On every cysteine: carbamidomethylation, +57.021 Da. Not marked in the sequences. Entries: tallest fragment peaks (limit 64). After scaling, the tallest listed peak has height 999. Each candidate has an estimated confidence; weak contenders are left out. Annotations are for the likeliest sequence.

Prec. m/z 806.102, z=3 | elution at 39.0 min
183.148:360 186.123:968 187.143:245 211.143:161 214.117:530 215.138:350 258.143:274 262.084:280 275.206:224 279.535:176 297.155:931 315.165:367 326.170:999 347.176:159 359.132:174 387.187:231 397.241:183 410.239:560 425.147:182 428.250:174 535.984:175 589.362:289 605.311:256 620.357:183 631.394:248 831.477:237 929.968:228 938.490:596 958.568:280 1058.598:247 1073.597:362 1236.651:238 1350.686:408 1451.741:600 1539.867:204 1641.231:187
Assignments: [(275.206, "y2"), (589.362, "y5"), (958.568, "y8"), (1073.597, "y9"), (1236.651, "y10"), (1350.686, "y11"), (1451.741, "y12"), (938.490, "y16^2+"), (214.117, "b2"), (315.165, "b3"), (428.250, "b4"), (929.968, "y16-17^2+"), (297.155, "b3-18"), (410.239, "b4-18"), (186.123, "a2"), (183.148, "internal LP-28"), (187.143, "internal TL-28"), (211.143, "internal LP"), (215.138, "internal TL"), (326.170, "internal PLD")]
Peptide: NVTLLPLDVTNYDQIQNTVKK (confidence 99%)
Mods: none
Molecular formula: C107H178N28O35
Share of listed intensity explained: 72%
Bonds covered: 11 of 20
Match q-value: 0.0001
Protein: Short-chain dehydrogenase/reductase SDR (Fjoh_1309, A5FKC8)
Position in protein: 46-66

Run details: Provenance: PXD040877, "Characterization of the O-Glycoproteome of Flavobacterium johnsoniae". The material is from Flavobacterium johnsoniae UW101. Sample details: strain: UW101; material: soluble fraction; extract: SDS-PAGE gel bands, trypsin digest. Digestion protease: trypsin. The spectra were recorded on Orbitrap Fusion Lumos.